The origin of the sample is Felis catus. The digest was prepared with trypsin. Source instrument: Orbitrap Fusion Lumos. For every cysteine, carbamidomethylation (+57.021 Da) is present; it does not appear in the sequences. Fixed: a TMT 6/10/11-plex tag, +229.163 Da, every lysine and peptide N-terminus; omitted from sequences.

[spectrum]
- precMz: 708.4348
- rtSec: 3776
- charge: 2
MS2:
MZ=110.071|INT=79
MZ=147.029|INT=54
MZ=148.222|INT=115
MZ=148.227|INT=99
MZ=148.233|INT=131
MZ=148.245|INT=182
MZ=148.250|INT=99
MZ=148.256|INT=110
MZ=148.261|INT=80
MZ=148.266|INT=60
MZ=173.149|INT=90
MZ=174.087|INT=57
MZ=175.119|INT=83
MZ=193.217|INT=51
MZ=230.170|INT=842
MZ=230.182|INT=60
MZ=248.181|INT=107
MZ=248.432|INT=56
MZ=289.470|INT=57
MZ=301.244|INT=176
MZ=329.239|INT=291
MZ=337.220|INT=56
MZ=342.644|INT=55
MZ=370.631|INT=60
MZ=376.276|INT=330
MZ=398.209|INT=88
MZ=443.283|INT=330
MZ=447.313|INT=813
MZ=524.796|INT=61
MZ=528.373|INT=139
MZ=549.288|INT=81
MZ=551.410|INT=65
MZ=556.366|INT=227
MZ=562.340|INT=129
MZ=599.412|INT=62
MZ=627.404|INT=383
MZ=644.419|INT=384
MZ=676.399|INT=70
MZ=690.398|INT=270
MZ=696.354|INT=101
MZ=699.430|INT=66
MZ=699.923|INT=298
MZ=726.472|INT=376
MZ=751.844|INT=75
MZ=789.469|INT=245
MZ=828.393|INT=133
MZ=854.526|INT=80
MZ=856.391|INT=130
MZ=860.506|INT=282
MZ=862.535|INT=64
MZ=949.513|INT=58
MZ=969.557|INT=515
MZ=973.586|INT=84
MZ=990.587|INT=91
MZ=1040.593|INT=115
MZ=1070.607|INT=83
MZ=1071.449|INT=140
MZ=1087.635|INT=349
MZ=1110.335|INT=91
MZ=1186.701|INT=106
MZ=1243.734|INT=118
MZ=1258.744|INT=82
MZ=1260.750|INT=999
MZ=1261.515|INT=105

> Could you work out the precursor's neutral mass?
In daltons, 1414.855, from (m/z − 1.00728) × 2.

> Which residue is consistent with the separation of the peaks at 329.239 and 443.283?
Peak-to-peak difference 114.044; matches asparagine (N), residue mass 114.043.

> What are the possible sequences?
VNLAVQDAK (99%)

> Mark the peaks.
230.170,tag ion
301.244,a1
329.239,b1
376.276,y1
443.283,b2
447.313,y2
528.373,a3
556.366,b3
562.340,y3
599.412,a4
627.404,b4
690.398,y4
699.430,precursor-H2O++
699.923,precursor-NH3++
726.472,b5
789.469,y5
854.526,b6
860.506,y6
969.557,b7
973.586,y7
1040.593,b8
1070.607,y8-NH3
1087.635,y8

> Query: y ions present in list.
y1, y2, y3, y4, y5, y6, y7 and y8.

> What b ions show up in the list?
b1, b2, b3, b4, b5, b6, b7 and b8.

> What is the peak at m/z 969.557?
That's b7 at m/z 969.557, in other words the first 7 residues (VNLAVQD), charge 1+.